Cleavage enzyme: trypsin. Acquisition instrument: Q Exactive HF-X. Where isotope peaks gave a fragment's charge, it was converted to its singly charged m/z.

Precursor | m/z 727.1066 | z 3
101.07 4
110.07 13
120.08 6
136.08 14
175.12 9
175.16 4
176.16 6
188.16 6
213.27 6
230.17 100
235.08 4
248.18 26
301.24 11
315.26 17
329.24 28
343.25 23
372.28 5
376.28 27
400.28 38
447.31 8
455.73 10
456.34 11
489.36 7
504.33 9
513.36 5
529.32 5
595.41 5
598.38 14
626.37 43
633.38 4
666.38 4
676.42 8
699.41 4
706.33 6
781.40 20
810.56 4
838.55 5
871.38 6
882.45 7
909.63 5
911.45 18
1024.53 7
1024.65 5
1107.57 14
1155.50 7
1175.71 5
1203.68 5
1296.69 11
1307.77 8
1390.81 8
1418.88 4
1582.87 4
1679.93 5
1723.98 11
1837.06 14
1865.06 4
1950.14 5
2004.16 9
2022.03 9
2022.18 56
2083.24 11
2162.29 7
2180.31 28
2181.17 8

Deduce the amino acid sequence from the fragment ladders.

The 3+ precursor at m/z 727.1066 corresponds to a neutral mass of 2178.298 Da.

y fragments, read from the C-terminus, starting with one water and one proton (19.018):
y1 376.28: +357.26 = K(+229.16)
y2 447.31: +71.03 = A
y3 504.33: +57.02 = G
y4 633.38: +129.05 = E
y ion 1175.71: +542.33 = a gap of unknown composition
y ion 1390.81: +215.10 = a gap that could be N + T, or Q + S
y ion 1723.98: +333.17 = a gap of unknown composition
y ion 1837.06: +113.08 = L/I
Delta mass, final y ion to intact peptide (MH+): 342.25 = L/I with the terminal +229.16

From the N-terminus, the b series, with one proton (1.007) as its origin:
b1 343.25: +342.24 = L/I with the terminal +229.16
b2 456.34: +113.09 = L/I
b3 513.36: +57.02 = G
b4 676.42: +163.06 = Y
b ion 1418.88: +742.46 = a gap of unknown composition

Between the cleavages of b 676.42 and y 1390.81, by the precursor mass: 113.08 = L/I
Between the cleavages of b 1418.88 and y 1175.71, by the precursor mass: 414.28 = a gap that could be G + K(+229.16)
Between the cleavages of b 1418.88 and y 633.38, by the precursor mass: 128.05 = Q

The steps fix (+229.16)-LLGYL<215.10><414.28>QEGAK(+229.16), where a mass stands for residues that they leave open. Read L as L or I.

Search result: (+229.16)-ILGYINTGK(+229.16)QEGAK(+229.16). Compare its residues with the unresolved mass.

NT weighs 215.091, for the gap of 215.10.
GK(+229.16) weighs 414.279, for the gap of 414.28.
Total: 2178.298 Da calculated, 2178.298 Da from the precursor.

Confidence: confident
Fragment annotation: 376.28 = y_1, 447.31 = y_2, 504.33 = y_3, 633.38 = y_4, 1175.71 = y_7, 1390.81 = y_9, 1723.98 = y_12, 1837.06 = y_13, 343.25 = b_1, 456.34 = b_2, 513.36 = b_3, 676.42 = b_4, 1418.88 = b_9, 315.26 = a_1, 101.07 = imm. Q, 136.08 = imm. Y, 230.17 = tag ion